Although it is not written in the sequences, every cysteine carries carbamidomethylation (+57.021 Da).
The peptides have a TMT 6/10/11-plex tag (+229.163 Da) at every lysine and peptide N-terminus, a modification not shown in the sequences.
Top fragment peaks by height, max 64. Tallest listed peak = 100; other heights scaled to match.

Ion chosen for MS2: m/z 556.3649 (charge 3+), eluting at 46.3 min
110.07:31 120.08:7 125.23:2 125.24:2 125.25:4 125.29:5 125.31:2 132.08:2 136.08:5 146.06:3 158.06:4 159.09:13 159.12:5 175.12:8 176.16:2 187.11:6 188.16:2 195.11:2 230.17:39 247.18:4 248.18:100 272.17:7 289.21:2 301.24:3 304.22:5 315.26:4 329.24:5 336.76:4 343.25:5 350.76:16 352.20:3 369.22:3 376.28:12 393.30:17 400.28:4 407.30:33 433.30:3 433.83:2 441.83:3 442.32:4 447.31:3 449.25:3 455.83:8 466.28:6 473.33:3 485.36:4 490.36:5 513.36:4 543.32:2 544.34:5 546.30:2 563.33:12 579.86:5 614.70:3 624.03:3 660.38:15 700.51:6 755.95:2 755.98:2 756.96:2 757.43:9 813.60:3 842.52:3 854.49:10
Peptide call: IKLPPPPPPPR, probability 99%
Formula: C75[13C]8H137N17[15N]2O16
Theoretical neutral mass: 1666.0700 Da
Share of listed intensity explained: 39%
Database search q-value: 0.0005
Peaks accounted for:
- 175.12: y1
- 230.17: whole tag
- 272.17: y2
- 315.26: a1
- 343.25: b1
- 350.76: b2++
- 352.20: y3-NH3
- 369.22: y3
- 407.30: b3++
- 447.31: b4-NH3++
- 449.25: y4-NH3
- 455.83: b4++
- 466.28: y4
- 546.30: y5-NH3
- 563.33: y5
- 660.38: y6
- 700.51: b2
- 757.43: y7
- 813.60: b3
- 854.49: y8

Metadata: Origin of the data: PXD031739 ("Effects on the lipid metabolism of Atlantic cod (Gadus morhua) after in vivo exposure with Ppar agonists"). Sample source (organism): Gadus morhua. The sample: material: liver. The protein sample was treated with trypsin for digestion. MS instrument: Q Exactive | fragmentation: HCD.